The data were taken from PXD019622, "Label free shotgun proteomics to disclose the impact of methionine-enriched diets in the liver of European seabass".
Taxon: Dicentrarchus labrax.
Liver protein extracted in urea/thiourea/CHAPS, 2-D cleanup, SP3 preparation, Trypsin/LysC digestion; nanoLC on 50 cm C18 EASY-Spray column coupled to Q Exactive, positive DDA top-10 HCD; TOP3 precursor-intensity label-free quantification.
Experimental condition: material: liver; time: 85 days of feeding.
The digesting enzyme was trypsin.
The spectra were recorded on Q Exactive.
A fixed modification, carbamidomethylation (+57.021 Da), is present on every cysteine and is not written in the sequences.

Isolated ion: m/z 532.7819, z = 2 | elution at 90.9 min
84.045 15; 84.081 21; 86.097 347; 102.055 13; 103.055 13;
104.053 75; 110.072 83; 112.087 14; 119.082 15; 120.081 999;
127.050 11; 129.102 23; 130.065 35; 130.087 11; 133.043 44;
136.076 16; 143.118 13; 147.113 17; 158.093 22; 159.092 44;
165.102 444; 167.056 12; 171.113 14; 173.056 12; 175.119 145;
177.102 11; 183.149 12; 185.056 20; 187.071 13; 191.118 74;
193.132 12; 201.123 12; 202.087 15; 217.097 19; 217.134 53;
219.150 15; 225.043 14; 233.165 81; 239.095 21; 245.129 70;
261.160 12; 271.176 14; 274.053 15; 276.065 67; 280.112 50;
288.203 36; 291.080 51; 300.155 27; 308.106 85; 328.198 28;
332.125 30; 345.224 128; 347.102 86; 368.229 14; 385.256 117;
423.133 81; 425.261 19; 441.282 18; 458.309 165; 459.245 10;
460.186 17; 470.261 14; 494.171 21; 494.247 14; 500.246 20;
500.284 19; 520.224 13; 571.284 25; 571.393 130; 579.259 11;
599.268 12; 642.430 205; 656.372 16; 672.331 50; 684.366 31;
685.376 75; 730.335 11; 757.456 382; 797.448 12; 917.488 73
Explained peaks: y_1 at 175.119, y_2 at 288.203, y_3 at 345.224, y_4 at 458.309, y_5 at 571.393, y_6 at 642.430, y_7 at 757.456, y_8 at 917.488, y_8 2+ at 459.245, b_2 at 308.106, b_3 at 423.133, b_4 at 494.171, y_1-NH3 at 158.093, y_2-NH3 at 271.176, y_3-NH3 at 328.198, y_4-NH3 at 441.282, a_2 at 280.112, LG-CO internal at 143.118, LG internal at 171.113, DA internal at 187.071, CD internal at 276.065, DAL internal at 300.155, CDA internal at 347.102, CDAL internal at 460.186, immonium L/I at 86.097, immonium R-NH3 at 112.087, immonium F at 120.081, immonium C(cam) at 133.043
Top candidate: FCDALLGIR
Confidence: almost certain, 99%
PTMs: only the fixed ones; Explained intensity: 63%; From protein: Glycine cleavage system P protein (gldc, A0A8C4I757); Protein positions: 930-938; Taxon: Dicentrarchus labrax; Precursor neutral mass: 1063.549 Da; Order not fixed by the main ion series: none